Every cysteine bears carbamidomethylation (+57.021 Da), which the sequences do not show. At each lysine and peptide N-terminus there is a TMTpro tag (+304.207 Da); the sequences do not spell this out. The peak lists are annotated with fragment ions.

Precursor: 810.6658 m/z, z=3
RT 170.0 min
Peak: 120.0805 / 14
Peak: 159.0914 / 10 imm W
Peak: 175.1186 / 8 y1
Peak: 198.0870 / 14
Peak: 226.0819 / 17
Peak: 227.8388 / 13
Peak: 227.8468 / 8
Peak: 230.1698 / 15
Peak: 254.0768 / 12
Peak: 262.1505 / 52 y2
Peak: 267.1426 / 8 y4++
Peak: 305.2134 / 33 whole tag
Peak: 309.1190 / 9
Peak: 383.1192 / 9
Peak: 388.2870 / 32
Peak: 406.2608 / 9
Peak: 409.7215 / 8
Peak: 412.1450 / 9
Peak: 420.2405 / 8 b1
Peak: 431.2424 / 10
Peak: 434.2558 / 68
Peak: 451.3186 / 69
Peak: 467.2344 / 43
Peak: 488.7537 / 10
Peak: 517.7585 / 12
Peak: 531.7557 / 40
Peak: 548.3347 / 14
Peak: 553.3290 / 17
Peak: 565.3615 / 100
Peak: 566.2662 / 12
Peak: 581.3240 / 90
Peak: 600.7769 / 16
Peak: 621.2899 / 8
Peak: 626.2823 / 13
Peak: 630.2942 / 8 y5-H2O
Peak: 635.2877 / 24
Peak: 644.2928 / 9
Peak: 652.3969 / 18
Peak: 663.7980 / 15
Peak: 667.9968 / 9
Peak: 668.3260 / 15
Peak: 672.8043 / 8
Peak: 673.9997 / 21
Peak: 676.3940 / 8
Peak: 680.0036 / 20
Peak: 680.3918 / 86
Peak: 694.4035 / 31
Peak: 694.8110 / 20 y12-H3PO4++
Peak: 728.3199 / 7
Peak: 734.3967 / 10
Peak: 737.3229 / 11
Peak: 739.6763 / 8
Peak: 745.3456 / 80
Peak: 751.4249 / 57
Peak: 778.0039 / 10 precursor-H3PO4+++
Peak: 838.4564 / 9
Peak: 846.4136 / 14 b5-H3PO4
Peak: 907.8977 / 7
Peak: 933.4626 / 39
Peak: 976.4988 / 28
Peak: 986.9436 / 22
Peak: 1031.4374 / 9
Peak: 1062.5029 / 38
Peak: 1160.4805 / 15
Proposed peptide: DELS[Phospho]DWS[Phospho]LAGEDDRDSR, high
Chemical formula: C87[13C]7H147N25[15N]2O44P2; Bond coverage: 4 of 16; Source protein: RNA-binding protein FXR1 (FXR1, P51114); Species: Homo sapiens; Neutral mass: 2428.976 Da

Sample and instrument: Origin (species): Homo sapiens. Sample details: method: TMTpro 18-plex, Orbitrap HCD MS2. Proteolysis: trypsin. Precursor fragmentation: HCD.